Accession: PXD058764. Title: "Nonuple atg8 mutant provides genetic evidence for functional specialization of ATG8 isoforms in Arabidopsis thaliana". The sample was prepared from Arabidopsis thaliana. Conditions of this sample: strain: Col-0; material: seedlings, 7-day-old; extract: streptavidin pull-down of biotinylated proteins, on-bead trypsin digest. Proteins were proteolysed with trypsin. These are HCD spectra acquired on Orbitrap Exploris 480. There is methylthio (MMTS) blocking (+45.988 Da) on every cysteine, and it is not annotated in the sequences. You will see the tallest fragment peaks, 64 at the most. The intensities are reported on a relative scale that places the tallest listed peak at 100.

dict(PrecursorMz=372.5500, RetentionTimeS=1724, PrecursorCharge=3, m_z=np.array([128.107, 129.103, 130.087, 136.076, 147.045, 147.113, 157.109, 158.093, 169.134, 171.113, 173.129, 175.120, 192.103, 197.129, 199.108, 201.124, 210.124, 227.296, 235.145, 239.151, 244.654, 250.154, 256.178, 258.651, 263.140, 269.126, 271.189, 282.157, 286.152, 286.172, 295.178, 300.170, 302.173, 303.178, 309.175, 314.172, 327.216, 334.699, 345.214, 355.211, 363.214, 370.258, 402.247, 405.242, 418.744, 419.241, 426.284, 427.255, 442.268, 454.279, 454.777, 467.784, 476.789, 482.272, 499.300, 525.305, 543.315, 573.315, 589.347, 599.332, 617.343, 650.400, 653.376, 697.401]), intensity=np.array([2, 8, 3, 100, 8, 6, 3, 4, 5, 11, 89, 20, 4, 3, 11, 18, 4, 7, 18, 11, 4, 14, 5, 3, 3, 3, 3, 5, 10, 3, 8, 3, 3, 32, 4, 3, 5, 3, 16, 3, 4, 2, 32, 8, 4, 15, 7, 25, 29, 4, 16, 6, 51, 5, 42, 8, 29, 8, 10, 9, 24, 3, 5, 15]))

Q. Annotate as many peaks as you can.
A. 175.12 -> y1+, 303.18 -> y2+, 402.25 -> y3+, 499.30 -> y4+, 250.15 -> y4++, 697.40 -> y6+, 427.26 -> y7++, 476.79 -> y8++, 263.14 -> b2+, 419.24 -> b3+, 210.12 -> b3++, 258.65 -> b4++, 617.34 -> b5+, 309.18 -> b5++, 157.11 -> y1-H2O+, 158.09 -> y1-NH3+, 286.15 -> y2-NH3+, 482.27 -> y4-NH3+, 418.74 -> y7-NH3++, 467.78 -> y8-H2O++, 599.33 -> b5-H2O+, 300.17 -> b5-H2O++, 235.15 -> a2+, 589.35 -> a5+, 169.13 -> int. PV-CO, 171.11 -> int. PT-CO, 197.13 -> int. PV, 199.11 -> int. PT, 256.18 -> int. VR, 355.21 -> int. RPT, 454.28 -> int. VRPT, 136.08 -> immonium Y

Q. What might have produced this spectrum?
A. YVRPTPVQR
Assignment confidence: high
Could also be: none close

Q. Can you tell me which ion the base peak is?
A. The signal at m/z 136.076 corresponds to immonium Y, namely the immonium ion of tyrosine.

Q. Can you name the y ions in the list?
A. y1, y2, y3, y4, y6, y7 and y8.

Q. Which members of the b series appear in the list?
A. b2, b3, b4 and b5.

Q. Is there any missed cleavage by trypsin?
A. No missed sites.